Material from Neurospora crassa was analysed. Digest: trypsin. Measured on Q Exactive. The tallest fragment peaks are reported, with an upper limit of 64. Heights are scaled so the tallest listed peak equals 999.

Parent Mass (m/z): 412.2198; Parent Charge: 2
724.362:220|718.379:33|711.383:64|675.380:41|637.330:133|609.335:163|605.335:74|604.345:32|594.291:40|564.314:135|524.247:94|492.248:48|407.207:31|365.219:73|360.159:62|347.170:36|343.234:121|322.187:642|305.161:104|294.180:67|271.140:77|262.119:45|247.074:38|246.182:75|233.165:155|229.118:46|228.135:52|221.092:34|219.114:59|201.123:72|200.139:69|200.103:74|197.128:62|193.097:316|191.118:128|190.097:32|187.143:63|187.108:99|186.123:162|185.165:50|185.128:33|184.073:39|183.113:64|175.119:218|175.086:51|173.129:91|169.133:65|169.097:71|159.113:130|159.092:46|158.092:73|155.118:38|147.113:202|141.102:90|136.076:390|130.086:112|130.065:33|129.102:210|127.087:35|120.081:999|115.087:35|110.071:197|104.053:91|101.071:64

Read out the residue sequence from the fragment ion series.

Precursor m/z = 412.2198, charge = 2+, neutral mass = 822.425 Da.

Reading the y ions from the C-terminus, with water plus a proton (19.018) as the start:
y1 175.119: +156.101 = R
y2 322.187: +147.068 = F
y4 524.247: +202.060 = maybe A + M, or D + S; order not shown
y5 637.330: +113.083 = L/I
y6 724.362: +87.032 = S
How far from the last y ion to MH+? 99.07 = V

From these steps alone: VSL<gap 202.060>FR. Any L could be I.

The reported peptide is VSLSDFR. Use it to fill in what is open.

SD weighs 202.059, for the gap of 202.060.
The whole peptide comes to 822.424 Da, against 822.425 measured.

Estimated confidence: 0.98
Peaks accounted for: {"Imm-F": 120.081, "y2+": 322.187, "y6+": 724.362, "y1+": 175.119, "y5+": 637.330, "a2+": 159.113, "y2-NH3+": 305.161, "b2+": 187.108, "y4+": 524.247, "y1-NH3+": 158.092, "b2-H2O+": 169.097}